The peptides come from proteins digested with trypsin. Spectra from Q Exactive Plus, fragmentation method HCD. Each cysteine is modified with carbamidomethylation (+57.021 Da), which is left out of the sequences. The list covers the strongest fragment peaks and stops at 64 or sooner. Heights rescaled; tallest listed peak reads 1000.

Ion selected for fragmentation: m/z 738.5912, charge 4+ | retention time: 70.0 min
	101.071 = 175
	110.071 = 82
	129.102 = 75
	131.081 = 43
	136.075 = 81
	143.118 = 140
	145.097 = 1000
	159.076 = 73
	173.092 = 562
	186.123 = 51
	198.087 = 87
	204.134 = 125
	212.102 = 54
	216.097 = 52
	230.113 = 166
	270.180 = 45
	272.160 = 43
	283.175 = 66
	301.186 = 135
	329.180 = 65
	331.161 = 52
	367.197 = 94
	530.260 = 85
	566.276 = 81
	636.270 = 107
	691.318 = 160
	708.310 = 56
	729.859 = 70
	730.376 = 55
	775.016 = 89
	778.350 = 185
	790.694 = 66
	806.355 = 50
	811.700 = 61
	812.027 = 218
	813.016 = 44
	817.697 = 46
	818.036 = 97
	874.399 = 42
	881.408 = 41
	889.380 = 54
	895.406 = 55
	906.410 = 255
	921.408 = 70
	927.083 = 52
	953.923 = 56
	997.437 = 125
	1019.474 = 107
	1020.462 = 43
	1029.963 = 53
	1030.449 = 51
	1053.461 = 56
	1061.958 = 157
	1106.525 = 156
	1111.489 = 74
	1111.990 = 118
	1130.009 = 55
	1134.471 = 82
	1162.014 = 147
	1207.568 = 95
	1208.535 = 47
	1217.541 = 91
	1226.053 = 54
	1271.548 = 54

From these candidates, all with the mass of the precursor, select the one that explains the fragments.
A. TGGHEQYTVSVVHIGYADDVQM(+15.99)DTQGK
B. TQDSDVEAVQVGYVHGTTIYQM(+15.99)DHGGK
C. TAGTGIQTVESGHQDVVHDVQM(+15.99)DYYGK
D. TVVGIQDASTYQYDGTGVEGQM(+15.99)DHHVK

Option C. Count the b and y ions that match: 3 for A, 3 for B, 21 for C and 0 for D.

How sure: 99%
Peaks accounted for:
y2	204.13
y3	367.20
y4	530.26
y9	1134.47
y10	1271.55
y10(2+)	636.27
y16(2+)	953.92
y17(2+)	997.44
y18(2+)	1061.96
y18(3+)	708.31
y19(2+)	1111.49
y20(2+)	1162.01
y20(3+)	775.02
y21(2+)	1226.05
y21(3+)	817.70
y23(3+)	874.40
y25(3+)	927.08
b2	173.09
b3	230.11
b4	331.16
b8	730.38
y1-H2O	129.10
y2-H2O	186.12
y18-CH4SO(2+)	1029.96
y21-NH3(2+)	1217.54
b3-H2O	212.10
a2	145.10
GT-CO internal	131.08
GT internal	159.08
GTG-H2O internal	198.09
GTG internal	216.10
TGI internal	272.16
QTV internal	329.18
Q immonium	101.07
H immonium	110.07
Y immonium	136.08
y21(3+) isotope	818.04
y19(2+) isotope	1111.99
Another precursor seems to contribute: VGLTSIQSGMDNVR, 2+, precursor 738.88. Ions: b3 270.18, y6 691.32, y7 778.35, y8 906.41, y10 1106.53, y11 1207.57